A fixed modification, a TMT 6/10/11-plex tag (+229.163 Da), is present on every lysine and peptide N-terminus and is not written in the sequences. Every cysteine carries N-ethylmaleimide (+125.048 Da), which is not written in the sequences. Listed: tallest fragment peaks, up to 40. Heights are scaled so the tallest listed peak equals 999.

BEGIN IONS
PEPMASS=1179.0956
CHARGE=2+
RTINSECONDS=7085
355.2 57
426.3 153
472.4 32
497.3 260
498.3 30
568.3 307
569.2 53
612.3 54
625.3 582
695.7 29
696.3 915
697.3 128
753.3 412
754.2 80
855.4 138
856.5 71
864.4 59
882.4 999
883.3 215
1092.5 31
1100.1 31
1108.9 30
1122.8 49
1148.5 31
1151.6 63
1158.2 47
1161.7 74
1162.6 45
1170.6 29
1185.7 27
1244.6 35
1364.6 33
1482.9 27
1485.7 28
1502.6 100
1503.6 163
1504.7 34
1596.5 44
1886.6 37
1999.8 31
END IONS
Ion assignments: 855.4: b6 | 1502.6: y12 | 472.4: b2 | 1485.7: y12-NH3 | 1185.7: y9
Suggested sequence: EIGPNDGFLAQLCQLNDR, probability 60%
Measured neutral mass: 2356.177 Da

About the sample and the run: Organism of origin: Mus musculus. The sample was digested using trypsin. Peptides were fragmented with CID and the spectra were recorded on LTQ Orbitrap Velos. Fragment m/z values are accurate only to about 0.5.